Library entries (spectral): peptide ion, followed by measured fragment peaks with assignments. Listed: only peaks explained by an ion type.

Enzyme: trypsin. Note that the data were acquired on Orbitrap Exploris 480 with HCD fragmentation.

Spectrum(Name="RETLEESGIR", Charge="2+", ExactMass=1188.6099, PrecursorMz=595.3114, peaks=[(102.055, 11, "imm E"), (112.087, 17, "imm R-NH3"), (157.108, 9, "y1-H2O"), (158.092, 10, "y1-NH3"), (175.118, 85, "y1"), (432.257, 39, "y4"), (517.260, 11, "y9(2+)"), (561.297, 31, "y5"), (586.796, 100, "parent-NH3(2+)"), (629.327, 25, "b5"), (730.372, 12, "a6"), (758.366, 36, "b6"), (885.403, 9, "b8-NH3"), (902.425, 33, "b8"), (904.472, 20, "y8"), (987.505, 18, "a9"), (1015.509, 29, "b9"), (1016.499, 17, "y9-NH3"), (1033.522, 23, "y9")])
Conf.: 0.99

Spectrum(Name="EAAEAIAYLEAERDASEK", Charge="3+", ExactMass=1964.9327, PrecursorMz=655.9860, peaks=[(102.055, 51, "a1"), (129.102, 22, "y1-H2O"), (130.086, 8, "y1-NH3"), (136.076, 24, "imm Y"), (143.082, 6, "internal AA"), (147.113, 24, "y1"), (157.133, 14, "internal AI-CO"), (159.078, 5, "internal AS"), (173.092, 56, "a2"), (183.076, 22, "b2-H2O"), (185.128, 14, "internal AI"), (201.087, 100, "b2"), (207.113, 7, "internal AY-CO"), (215.139, 15, "internal LE-CO"), (235.108, 7, "internal AY"), (243.135, 6, "internal LE"), (254.114, 25, "b3-H2O"), (256.166, 6, "internal AIA"), (272.124, 50, "b3"), (276.155, 7, "y2"), (343.161, 7, "internal AAEA"), (344.180, 8, "y6-H2O(2+)"), (348.191, 7, "internal IAY"), (363.188, 8, "y3"), (383.156, 42, "b4-H2O"), (401.166, 6, "b4"), (434.226, 13, "y4"), (444.215, 18, "y8-H2O(2+)"), (454.191, 31, "b5-H2O"), (472.212, 9, "internal AERD"), (567.277, 6, "b6-H2O"), (574.287, 13, "y10(2+)"), (691.332, 99, "y12(2+)"), (747.875, 58, "y13(2+)"), (783.393, 74, "y14(2+)"), (834.391, 6, "y7"), (838.913, 6, "y15-H2O(2+)"), (847.913, 29, "y15(2+)"), (883.440, 30, "y16(2+)"), (905.434, 14, "y8"), (918.950, 6, "y17(2+)"), (1034.472, 26, "y9"), (1147.565, 18, "y10"), (1310.624, 11, "y11"), (1381.662, 13, "y12")])
Conf.: 0.99

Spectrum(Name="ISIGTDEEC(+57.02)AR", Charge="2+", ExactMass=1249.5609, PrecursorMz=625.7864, peaks=[(173.128, 23, "a2"), (175.119, 9, "y1"), (183.111, 3, "b2-H2O"), (201.123, 21, "b2"), (246.154, 2, "y2"), (272.160, 10, "internal IGT"), (296.195, 6, "b3-H2O"), (406.179, 3, "y3"), (460.177, 3, "y8-H2O(2+)"), (516.722, 8, "y9-H2O(2+)"), (525.730, 5, "y9(2+)"), (535.229, 7, "y4"), (560.232, 3, "y10-H2O(2+)"), (616.781, 4, "parent-H2O(2+)"), (664.269, 10, "y5"), (779.296, 17, "y6"), (880.353, 20, "y7"), (919.353, 7, "y8-H2O"), (920.343, 3, "y8-NH3"), (937.380, 100, "y8"), (1050.451, 18, "y9"), (1119.462, 3, "y10-H2O"), (1137.486, 18, "y10")])
Conf.: 0.99

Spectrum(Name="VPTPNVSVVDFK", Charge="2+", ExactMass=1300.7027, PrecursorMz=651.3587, peaks=[(120.081, 13, "imm F"), (129.102, 17, "y1-H2O"), (130.086, 6, "y1-NH3"), (147.113, 24, "y1"), (169.133, 32, "a2"), (171.112, 23, "internal PT-CO"), (181.097, 4, "internal PT-H2O"), (197.128, 49, "b2"), (199.107, 47, "internal PT"), (212.102, 8, "internal PN"), (214.120, 1, "internal NV"), (215.101, 2, "internal VD"), (270.181, 1, "a3"), (276.170, 6, "y2-H2O"), (280.166, 2, "b3-H2O"), (294.181, 80, "y2"), (298.175, 31, "b3"), (311.170, 9, "internal PNV"), (391.199, 1, "y3-H2O"), (398.204, 2, "internal PNVS"), (409.205, 12, "y3"), (492.240, 2, "b5-NH3"), (502.774, 25, "y9(2+)"), (508.273, 10, "y4"), (544.287, 6, "y10-H2O(2+)"), (553.299, 6, "y10(2+)"), (590.327, 1, "b6-H2O"), (596.343, 5, "internal PNVSVV"), (601.823, 11, "y11(2+)"), (607.343, 4, "y5"), (608.336, 6, "b6"), (642.350, 3, "parent-H2O(2+)"), (642.853, 3, "parent-H2O(2+) isotope"), (677.356, 2, "b7-H2O"), (694.376, 23, "y6"), (695.370, 8, "b7"), (776.431, 2, "b8-H2O"), (793.443, 11, "y7"), (893.509, 3, "b9"), (907.484, 12, "y8"), (986.530, 2, "y9-H2O"), (990.522, 6, "b10-H2O"), (1004.538, 100, "y9"), (1008.536, 31, "b10"), (1087.570, 2, "y10-H2O"), (1105.587, 31, "y10"), (1202.645, 9, "y11")])
Conf.: 0.99

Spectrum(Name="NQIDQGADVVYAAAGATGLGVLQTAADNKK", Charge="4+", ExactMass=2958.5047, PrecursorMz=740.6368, peaks=[(129.102, 12, "y1-H2O"), (136.076, 100, "imm Y"), (147.113, 13, "y1"), (228.135, 6, "internal GLG"), (243.108, 23, "b2"), (306.143, 8, "internal YAA"), (356.194, 8, "b3"), (362.207, 6, "internal VVY"), (471.214, 21, "b4"), (504.276, 6, "y4"), (575.311, 6, "y5"), (646.355, 9, "y6"), (657.872, 9, "y13(2+)"), (708.384, 9, "y14(2+)"), (747.399, 13, "y7"), (772.426, 30, "y16(2+)"), (807.937, 27, "y17(2+)"), (842.359, 36, "b8"), (843.457, 18, "y18(2+)"), (843.962, 23, "y18(2+) isotope"), (858.438, 7, "y8-NH3"), (875.457, 8, "y8"), (878.981, 18, "y19(2+)"), (924.416, 10, "b9-NH3"), (941.434, 37, "b9"), (960.508, 21, "y20(2+)"), (988.545, 21, "y9"), (1040.498, 36, "b10"), (1087.626, 6, "y10"), (1144.626, 31, "y11"), (1314.733, 9, "y13")])
Conf.: 0.99